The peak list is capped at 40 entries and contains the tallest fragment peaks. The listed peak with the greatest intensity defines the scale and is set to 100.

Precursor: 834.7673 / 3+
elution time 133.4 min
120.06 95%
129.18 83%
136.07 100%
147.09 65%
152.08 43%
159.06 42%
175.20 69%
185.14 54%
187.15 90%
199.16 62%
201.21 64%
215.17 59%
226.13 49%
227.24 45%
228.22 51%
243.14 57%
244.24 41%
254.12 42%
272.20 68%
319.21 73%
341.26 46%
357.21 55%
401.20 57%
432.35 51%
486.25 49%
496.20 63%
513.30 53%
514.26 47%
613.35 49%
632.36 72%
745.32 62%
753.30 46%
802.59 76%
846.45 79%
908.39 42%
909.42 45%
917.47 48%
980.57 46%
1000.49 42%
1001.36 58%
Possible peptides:
* VN[Deamidated]GELVDASDLIENDATLSIITAK (95%)
PTMs: deamidation on N2 | Chemical formula: C107H180N26O42 | Precursor error: +2.1 ppm | Matched intensity: 39% | Bond coverage: 12 of 23 | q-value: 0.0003 | Precursor neutral mass: 2501.280 Da | Order not fixed by the main ion series: V1-N2, L5-V6, D7-D10, L11-D15, S19-I20, T22-A23
Labelled peaks: [(129.18, "y1-H2O"), (147.09, "y1"), (187.15, "a2"), (215.17, "b2"), (272.20, "b3"), (319.21, "y3"), (401.20, "b4"), (432.35, "y4"), (613.35, "b6"), (632.36, "y6"), (745.32, "y7"), (846.45, "y8"), (917.47, "y9"), (1001.36, "b10")]

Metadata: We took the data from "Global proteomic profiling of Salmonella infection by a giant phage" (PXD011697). Taxonomy: Salmonella phage SPN3US. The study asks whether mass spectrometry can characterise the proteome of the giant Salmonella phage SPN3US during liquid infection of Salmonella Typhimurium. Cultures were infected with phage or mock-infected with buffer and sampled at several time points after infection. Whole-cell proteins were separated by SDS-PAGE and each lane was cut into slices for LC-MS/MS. Sample conditions: material: cells; medium: M9CA medium with glucose. Enzyme used for proteolysis: trypsin. Instrument = Orbitrap Fusion Lumos. The fragment scans are low resolution (about ±0.5 m/z).